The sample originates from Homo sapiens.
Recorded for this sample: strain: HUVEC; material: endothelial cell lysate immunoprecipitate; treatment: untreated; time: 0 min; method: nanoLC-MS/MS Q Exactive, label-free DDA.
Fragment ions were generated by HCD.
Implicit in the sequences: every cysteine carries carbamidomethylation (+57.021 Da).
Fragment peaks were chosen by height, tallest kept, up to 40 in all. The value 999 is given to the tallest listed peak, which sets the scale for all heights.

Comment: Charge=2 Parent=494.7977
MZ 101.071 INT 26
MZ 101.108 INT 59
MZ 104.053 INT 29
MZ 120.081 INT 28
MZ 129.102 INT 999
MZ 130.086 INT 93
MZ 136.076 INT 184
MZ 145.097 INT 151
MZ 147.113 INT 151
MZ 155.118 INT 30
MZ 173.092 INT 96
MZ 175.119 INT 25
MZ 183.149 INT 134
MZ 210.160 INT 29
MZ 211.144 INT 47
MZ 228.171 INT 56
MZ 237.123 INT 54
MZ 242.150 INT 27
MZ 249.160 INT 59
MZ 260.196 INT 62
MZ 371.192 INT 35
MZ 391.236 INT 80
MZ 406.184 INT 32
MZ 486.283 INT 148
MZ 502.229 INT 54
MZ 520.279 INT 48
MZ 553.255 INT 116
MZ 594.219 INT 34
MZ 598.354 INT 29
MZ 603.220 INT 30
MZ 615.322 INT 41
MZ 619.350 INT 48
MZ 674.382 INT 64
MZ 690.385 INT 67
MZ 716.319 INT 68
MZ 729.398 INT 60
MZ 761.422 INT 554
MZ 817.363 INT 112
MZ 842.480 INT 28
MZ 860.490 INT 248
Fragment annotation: 147.113: y1 +K, 260.196: y2 +L, 391.236: y3 +M, 520.279: y4 +E, 619.350: y5 +V, 690.385: y6 +A, 761.422: y7 +A, 860.490: y8 +V, 228.171: b2 +KV, 598.354: b6, 729.398: b7 +M, 842.480: b8 +L, 129.102: y1-H2O, 130.086: y1-NH3, 210.160: b2-H2O, 211.144: b2-NH3, 101.108: a1, 486.283: precursor-NH3++, 242.150: internal VAA, 371.192: internal AAVE, 104.053: imm(M)
Interpretation: KVAAVEMLK
Reliability: 99%
PTMs: none; Share of listed intensity explained: 68%; Bonds covered: 8 of 8; Species: Homo sapiens; Precursor neutral mass: 987.581 Da